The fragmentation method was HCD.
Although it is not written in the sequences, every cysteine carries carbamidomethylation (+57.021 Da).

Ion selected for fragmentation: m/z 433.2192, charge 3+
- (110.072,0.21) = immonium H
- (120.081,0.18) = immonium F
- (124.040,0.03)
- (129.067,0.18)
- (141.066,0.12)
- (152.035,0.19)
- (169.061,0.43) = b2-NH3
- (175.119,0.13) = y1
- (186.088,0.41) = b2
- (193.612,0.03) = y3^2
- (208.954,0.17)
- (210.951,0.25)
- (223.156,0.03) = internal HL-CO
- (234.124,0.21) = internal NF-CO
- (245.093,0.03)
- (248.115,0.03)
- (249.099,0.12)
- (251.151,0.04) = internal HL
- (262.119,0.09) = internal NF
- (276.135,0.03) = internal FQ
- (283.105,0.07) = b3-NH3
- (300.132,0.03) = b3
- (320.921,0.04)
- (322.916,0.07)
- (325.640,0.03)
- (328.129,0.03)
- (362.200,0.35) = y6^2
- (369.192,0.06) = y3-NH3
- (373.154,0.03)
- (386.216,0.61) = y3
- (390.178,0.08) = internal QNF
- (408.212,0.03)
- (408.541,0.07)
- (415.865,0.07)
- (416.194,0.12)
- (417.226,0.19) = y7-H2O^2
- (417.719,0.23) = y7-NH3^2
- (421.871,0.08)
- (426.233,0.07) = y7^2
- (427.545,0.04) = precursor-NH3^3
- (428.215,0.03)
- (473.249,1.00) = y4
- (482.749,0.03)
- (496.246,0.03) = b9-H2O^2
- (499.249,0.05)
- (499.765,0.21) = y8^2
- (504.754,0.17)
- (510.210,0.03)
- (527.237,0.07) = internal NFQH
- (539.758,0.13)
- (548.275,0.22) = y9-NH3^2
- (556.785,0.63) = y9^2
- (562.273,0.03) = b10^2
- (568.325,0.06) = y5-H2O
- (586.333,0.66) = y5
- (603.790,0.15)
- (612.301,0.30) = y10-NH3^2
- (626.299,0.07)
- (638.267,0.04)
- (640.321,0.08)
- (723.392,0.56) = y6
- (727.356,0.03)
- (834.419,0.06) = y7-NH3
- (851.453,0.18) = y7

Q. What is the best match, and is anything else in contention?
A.
1) GQNFQHLSPNR (confidence 0.99)

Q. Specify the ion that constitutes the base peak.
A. That peak, m/z 473.249, is y4: the last 4 residues (SPNR), charge 1+.